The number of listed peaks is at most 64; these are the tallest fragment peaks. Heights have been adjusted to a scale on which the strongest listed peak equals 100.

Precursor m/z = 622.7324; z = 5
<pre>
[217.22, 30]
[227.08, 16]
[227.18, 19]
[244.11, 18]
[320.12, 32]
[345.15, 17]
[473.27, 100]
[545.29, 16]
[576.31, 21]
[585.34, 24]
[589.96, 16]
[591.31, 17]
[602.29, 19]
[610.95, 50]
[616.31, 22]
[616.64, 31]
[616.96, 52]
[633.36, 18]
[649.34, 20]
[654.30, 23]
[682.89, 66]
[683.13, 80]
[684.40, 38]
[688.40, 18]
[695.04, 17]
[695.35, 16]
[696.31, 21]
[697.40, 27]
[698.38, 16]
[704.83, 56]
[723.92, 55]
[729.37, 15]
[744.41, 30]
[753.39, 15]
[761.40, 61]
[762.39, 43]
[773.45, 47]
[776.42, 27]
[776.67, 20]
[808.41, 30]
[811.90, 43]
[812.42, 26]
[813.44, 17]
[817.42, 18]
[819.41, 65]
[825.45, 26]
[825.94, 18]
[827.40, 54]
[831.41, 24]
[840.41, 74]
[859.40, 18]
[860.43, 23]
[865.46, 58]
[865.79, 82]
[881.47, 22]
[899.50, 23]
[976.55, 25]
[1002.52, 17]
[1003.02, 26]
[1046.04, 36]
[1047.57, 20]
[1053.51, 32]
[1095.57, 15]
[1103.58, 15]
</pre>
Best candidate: LIGTMPGIHVSPEQQQQQLHSLREQVR [90%]
PTMs: none; Formula: C133H221N43O41S; Monoisotopic mass: 3108.6251 Da; Intensity explained: 15%; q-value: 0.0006; Protein: Mediator of RNA polymerase II transcription subunit 9 (Med9, Q8VCS6); Residues: 96-122; Taxon: Mus musculus; Measured neutral mass: 3108.626 Da
Fragment annotation: y10++ at 633.36 | y11++ at 697.40 | y13++ at 825.45 | y16++ at 1002.52 | y17++ at 1046.04 | y18++ at 1095.57 | y19+++ at 776.42 | y22+++ at 865.46 | b2 at 227.18 | b22+++ at 808.41 | b20-NH3++ at 1103.58 | y16++ 13C at 1003.02
Apparently also in the isolation window: RLDVTVQSFGWSDRAK, charge 3, m/z 622.33; its peaks: y5 at 576.31 | b6 at 684.40 | y6 at 762.39 | y7 at 819.41 | b8 at 899.50 | y9 at 1053.51

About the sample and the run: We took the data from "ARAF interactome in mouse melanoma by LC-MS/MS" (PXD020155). The sample analysed here came from Mus musculus. Sample conditions: strain: NRAS-mutated mouse melanoma cells; material: cultured melanoma cells; medium: HAM F-12 with 10% fetal bovine serum; extract: anti-ARAF immunoprecipitation, on-bead tryptic digest. Digestion of the proteins employed trypsin. Measured on Q Exactive HF-X (HCD).